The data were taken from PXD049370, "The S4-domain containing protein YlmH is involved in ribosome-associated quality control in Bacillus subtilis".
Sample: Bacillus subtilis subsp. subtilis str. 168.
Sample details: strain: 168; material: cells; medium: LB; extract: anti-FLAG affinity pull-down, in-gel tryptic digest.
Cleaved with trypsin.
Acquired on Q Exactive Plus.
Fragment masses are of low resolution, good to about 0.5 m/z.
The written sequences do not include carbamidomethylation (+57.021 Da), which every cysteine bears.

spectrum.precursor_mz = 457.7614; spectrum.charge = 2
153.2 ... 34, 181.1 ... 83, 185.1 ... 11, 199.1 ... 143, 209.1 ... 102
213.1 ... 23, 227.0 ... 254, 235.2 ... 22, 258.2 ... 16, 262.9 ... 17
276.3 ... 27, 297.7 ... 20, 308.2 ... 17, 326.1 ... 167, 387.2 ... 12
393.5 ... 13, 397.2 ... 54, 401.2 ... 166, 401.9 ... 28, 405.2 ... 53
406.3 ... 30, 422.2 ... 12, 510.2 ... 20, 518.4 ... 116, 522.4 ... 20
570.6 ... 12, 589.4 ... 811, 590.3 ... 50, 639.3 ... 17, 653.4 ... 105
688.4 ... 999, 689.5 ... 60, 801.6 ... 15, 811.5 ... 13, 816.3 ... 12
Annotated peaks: y(2) +EK at 276.3, y(3) +E at 405.2, y(4) +L at 518.4, y(5) +A at 589.4, y(6) +V at 688.4, y(7) 2+ +L at 401.2, b(2) +(ac)-AL at 227.0, b(3) +V at 326.1, b(4) +A at 397.2, b(5) +L at 510.2, b(6) +E at 639.3, b(2)-H2O at 209.1, a(2) at 199.1, y(5) 13C at 590.3, y(6) 13C at 689.5
Top hit: (ac)-ALVALEEK
Assignment confidence: favoured, 80%
Observed mass: 913.508 Da